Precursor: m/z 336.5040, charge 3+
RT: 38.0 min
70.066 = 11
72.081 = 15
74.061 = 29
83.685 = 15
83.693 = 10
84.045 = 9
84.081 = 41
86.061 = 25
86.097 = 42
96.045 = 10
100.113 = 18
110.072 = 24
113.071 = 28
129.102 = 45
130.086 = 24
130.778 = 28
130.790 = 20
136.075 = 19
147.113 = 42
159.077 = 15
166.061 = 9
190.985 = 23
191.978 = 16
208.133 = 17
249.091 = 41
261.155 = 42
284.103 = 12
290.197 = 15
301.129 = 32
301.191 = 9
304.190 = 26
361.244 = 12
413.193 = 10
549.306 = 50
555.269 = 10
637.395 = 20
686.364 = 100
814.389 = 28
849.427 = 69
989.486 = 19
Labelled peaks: 74.06 [y1++], 84.08 [K-NH3 immonium], 86.10 [L/I immonium], 110.07 [H immonium], 129.10 [y1-H2O], 130.09 [y1-NH3], 136.08 [Y immonium], 147.11 [y1], 159.08 [b2], 301.13 [internal-YH], 361.24 [y3], 549.31 [y5], 686.36 [y6], 849.43 [y7]
Best match: GTYHGMTLK
Probability: 0.99
Other possibilities: nothing close
Precursor mass error: -0.4 ppm
Matched intensity: 53%
Cleavages seen: 5 of 8
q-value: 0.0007
Protein's organism: Homo sapiens
Precursor neutral mass: 1006.490 Da
Residues the ladder does not order: G1-T2, G5-M6, T7-L8

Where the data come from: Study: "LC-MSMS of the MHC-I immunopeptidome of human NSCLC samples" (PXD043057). Species sampled: Homo sapiens. Sample details: material: lung tumor tissue; clinical group: non-small cell lung carcinoma; extract: MHC class I immunoprecipitation (W6/32), eluted peptides. The peptides went into the measurement without being digested by a protease. Recorded on orbitrap.